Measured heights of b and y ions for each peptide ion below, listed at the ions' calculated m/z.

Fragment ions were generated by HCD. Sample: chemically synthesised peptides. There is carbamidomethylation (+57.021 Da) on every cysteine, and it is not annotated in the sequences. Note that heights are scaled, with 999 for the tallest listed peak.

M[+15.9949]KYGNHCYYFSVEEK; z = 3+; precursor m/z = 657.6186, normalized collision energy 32
738.367;999[y6] 848.359;953[y13²⁺] 147.113;930[y1] 591.298;861[y5]
901.430;861[y7] 276.155;815[y2] 1064.494;655[y8] 405.198;494[y3]
454.181;425[b7²⁺] 1224.524;356[y9] 374.166;333[b6²⁺] 681.295;321[y10²⁺]
504.266;310[y4] 766.827;287[y12²⁺] 747.324;241[b6] 535.713;230[b8²⁺]
439.201;218[b3] 610.265;195[b5] 734.295;195[b11²⁺] 617.244;184[b9²⁺]
690.779;184[b10²⁺] 912.406;161[y14²⁺] 612.766;80[y9²⁺] 907.355;57[b7]
1070.418;46[b8] 1233.482;46[b9] 496.222;34[b4] 783.829;34[b12²⁺]
1532.647;34[y12] 451.219;23[y7²⁺]

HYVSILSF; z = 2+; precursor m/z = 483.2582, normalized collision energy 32
166.086;999[y1] 253.118;450[y2] 600.314;190[b5] 301.130;170[b2]
713.398;150[b6] 487.230;130[b4] 400.198;100[b3] 566.318;80[y5]

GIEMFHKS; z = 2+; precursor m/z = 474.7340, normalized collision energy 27
778.355;999[y6] 106.050;500[y1] 171.113;490[b2] 649.313;420[y5]
518.272;220[y4] 389.681;190[y6²⁺] 371.204;170[y3] 234.145;140[y2]
446.223;140[y7²⁺] 300.155;130[b3] 715.323;40[b6]

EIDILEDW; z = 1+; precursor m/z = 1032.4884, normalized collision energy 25
471.245;999[b4] 358.161;679[b3] 584.329;410[b5] 713.372;260[b6]
562.251;240[y4] 828.399;220[b7] 320.124;190[y2] 243.134;160[b2]
449.167;70[y3] 205.097;60[y1] 675.335;40[y5] 790.362;30[y6]

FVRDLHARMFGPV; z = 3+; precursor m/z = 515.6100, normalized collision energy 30
665.846;999[b11²⁺] 215.139;170[y2] 518.272;160[b4] 777.408;90[y7]
514.279;80[y9²⁺] 637.335;70[b10²⁺] 384.711;50[b6²⁺] 457.737;50[y8²⁺]
498.280;40[b8²⁺] 631.356;30[b5] 118.086;20[y1] 563.801;20[b9²⁺]
706.370;20[y6] 699.377;10[y12²⁺]

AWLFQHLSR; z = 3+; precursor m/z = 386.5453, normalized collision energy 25
450.756;999[y7²⁺] 394.214;400[y6²⁺] 512.294;350[y4] 640.353;320[y5]
258.124;300[b2] 787.421;160[y6] 375.235;120[y3] 543.796;110[y8²⁺]
256.651;90[y4²⁺] 262.151;90[y2] 320.680;70[y5²⁺] 175.119;30[y1]
371.208;20[b3] 900.505;20[y7]

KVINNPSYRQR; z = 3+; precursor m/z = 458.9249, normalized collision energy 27
574.302;999[y9²⁺] 623.836;849[y10²⁺] 517.760;160[y8²⁺] 228.171;30[b2]
403.717;30[y6²⁺] 460.738;30[y7²⁺] 175.119;10[y1]

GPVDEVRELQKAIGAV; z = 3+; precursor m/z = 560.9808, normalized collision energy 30
714.396;999[y13²⁺] 763.930;719[y14²⁺] 155.081;460[b2] 656.883;190[y12²⁺]
592.362;160[y11²⁺] 118.086;110[y1] 254.150;100[b3] 189.123;60[y2]
369.177;60[b4] 661.857;60[b12²⁺] 686.420;50[y7] 782.428;50[b15²⁺]
1123.574;50[b10] 542.827;40[y10²⁺] 246.145;30[y3] 359.229;30[y4]
558.361;30[y6]